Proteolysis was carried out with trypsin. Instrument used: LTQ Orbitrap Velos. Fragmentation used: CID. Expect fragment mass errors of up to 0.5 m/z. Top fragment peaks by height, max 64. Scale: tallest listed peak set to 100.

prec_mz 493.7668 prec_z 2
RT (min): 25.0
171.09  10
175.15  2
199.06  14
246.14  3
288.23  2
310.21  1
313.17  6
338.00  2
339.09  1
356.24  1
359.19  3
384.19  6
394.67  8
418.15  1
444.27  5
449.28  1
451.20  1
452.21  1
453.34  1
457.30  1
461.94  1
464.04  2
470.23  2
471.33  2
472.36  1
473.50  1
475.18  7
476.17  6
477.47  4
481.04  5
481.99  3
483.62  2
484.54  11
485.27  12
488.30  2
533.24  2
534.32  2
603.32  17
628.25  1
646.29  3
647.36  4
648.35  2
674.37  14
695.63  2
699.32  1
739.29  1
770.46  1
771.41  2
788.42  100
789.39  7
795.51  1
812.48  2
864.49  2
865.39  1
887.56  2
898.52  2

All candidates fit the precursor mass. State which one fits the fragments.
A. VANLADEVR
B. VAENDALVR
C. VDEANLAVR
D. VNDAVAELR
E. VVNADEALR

Answer: E
Matches (b and y ions) = 5 for A, 5 for B, 4 for C, 7 for D and 17 for E.

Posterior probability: 0.99
Matched peaks:
y1	175.15
y2	288.23
y3	359.19
y5	603.32
y6	674.37
y7	788.42
y7^2	394.67
y8	887.56
y8^2	444.27
b2	199.06
b3	313.17
b4	384.19
b8	812.48
y4-H2O	470.23
a2	171.09
precursor-H2O^2	484.54
y7 isotope	789.39